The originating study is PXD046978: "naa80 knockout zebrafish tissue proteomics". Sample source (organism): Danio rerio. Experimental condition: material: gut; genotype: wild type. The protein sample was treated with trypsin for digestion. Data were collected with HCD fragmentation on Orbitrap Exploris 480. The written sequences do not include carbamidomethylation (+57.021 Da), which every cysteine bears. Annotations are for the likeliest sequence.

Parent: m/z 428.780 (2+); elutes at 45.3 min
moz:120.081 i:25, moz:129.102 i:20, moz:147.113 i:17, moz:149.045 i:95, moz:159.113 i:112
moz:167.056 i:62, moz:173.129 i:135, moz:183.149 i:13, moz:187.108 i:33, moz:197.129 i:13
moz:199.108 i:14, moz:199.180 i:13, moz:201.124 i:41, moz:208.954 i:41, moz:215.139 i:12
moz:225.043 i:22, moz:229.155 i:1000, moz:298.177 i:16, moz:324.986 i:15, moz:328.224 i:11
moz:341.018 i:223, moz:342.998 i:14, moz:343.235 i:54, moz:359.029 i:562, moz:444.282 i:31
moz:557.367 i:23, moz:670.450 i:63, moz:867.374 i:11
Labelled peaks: y1 +K (147.11), y3 +PV (343.24), y4 +T (444.28), y5 +I (557.37), y6 +I (670.45), b2 +SV (187.11), y1-H2O (129.10), y2-NH3 (229.16), a2 (159.11), int(PV) (197.13), int(TP) (199.11), int(IT) (215.14), int(TPV) (298.18), int(IIT) (328.22)
Suggested sequence: SVIITPVK
Est. probability: 0.99
Lower-ranked matches: none in contention
Mods: none; Elemental formula: C40H73N9O11; Monoisotopic mass: 855.5430 Da; Source protein: Carotenoid-cleaving dioxygenase, mitochondrial (bco2a, F1QU45); Residues: 527-534; Observed mass: 855.545 Da